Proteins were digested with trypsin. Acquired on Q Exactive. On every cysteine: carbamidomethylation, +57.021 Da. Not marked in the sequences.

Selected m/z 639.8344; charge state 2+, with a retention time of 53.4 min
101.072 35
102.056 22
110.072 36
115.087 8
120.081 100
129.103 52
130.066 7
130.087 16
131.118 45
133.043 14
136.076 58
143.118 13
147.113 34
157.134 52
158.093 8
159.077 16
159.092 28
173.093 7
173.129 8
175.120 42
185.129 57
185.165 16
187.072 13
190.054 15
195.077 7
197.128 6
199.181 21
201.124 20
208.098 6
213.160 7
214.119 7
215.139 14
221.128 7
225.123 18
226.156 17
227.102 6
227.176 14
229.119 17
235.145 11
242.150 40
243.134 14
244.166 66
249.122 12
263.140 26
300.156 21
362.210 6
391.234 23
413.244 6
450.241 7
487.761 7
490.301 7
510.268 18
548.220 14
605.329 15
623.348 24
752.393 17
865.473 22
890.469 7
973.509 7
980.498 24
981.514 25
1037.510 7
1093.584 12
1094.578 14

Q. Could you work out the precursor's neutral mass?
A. That works out to 1277.654 Da: (m/z − 1.00728) × 2.

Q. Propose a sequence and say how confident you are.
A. LQM[+15.9949]WVDVFPK
Match confidence: firm, 99%

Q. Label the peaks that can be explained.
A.
101.07: imm Q
120.08: imm F
129.10: y1-H2O
130.09: y1-NH3
147.11: y1
159.09: imm W
225.12: b2-NH3
226.16: y2-H2O
242.15: b2
244.17: y2
391.23: y3
490.30: y4
548.22: int. M[+15.9949]WVD
605.33: y5
890.47: y7
973.51: y8-CH4SO
1037.51: y8